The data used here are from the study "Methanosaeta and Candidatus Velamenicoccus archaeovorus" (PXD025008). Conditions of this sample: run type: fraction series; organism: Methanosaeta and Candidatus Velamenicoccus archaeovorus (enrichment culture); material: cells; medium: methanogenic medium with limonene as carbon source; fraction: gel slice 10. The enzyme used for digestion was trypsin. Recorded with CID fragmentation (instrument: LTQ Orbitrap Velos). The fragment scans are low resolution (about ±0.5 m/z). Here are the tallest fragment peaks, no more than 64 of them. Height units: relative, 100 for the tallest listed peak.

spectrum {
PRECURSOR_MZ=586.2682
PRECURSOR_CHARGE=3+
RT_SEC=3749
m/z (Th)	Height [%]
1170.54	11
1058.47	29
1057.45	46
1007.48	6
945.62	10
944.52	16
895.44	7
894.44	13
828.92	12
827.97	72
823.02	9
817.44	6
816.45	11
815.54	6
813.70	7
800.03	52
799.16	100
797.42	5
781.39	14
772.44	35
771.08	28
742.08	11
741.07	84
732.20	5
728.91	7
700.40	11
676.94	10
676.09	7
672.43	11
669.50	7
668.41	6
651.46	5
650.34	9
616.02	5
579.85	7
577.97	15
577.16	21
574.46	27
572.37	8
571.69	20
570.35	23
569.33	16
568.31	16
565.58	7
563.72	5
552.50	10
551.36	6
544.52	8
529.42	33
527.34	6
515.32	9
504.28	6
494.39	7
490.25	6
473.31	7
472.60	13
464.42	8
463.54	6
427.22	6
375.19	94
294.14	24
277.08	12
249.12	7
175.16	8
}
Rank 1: LYPEFMM[+15.9949]ELPDAER (confidence 60%); alternatively LYPEFM[+15.9949]MELPDAER (confidence 40%)
These differ only in where the modification sits.
Identified fragments (first sequence):
* 175.16 = y1
* 375.19 = y3
* 490.25 = y4
* 294.14 = y5^2
* 700.40 = y6
* 741.07 = y12^2
* 277.08 = b2
* 650.34 = b5
* 781.39 = b6
* 1057.45 = b8
* 529.42 = b8^2
* 1170.54 = b9
* 249.12 = a2
* 651.46 = b5 M+1
* 1058.47 = b8 M+1